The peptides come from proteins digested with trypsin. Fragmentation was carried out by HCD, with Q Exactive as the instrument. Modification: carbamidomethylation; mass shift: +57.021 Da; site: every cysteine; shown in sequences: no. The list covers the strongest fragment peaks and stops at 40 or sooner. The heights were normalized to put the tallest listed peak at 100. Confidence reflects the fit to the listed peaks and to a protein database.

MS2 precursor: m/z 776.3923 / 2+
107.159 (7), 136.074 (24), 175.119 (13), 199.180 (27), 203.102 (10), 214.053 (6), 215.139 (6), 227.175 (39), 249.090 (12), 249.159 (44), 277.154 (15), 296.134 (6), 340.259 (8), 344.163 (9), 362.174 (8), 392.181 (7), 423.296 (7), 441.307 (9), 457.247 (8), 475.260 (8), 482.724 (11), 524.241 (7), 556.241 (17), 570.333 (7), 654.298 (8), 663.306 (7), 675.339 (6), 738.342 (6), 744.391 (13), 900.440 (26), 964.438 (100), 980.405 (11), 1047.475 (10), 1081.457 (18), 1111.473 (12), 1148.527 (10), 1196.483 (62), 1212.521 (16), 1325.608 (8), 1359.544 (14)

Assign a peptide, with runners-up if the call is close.
LILTM(ox)PESM(ox)SIER
Estimated confidence: 0.99

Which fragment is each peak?
y1 175.12
a2 199.18
int LT 215.14
b2 227.18
int TM(ox) 249.09
b3 340.26
int LTM(ox)-H2O 344.16
int LTM(ox) 362.17
b4-H2O 423.30
b4 441.31
int ILTM(ox) 475.26
y8 2+ 482.72
y9-CH4SO 2+ 524.24
y9 2+ 556.24
b5-H2O 570.33
y11-H2O 2+ 654.30
y11 2+ 663.31
y6 738.34
prec-CH4SO 2+ 744.39
y8-CH4SO 900.44
y8 964.44
y9-CH4SO 1047.48
y9 1111.47
y10-CH4SO 1148.53
y10 1212.52
y11 1325.61

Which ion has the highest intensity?
m/z 964.438 is y8: the last 8 residues (PESMSIER), charge 1+.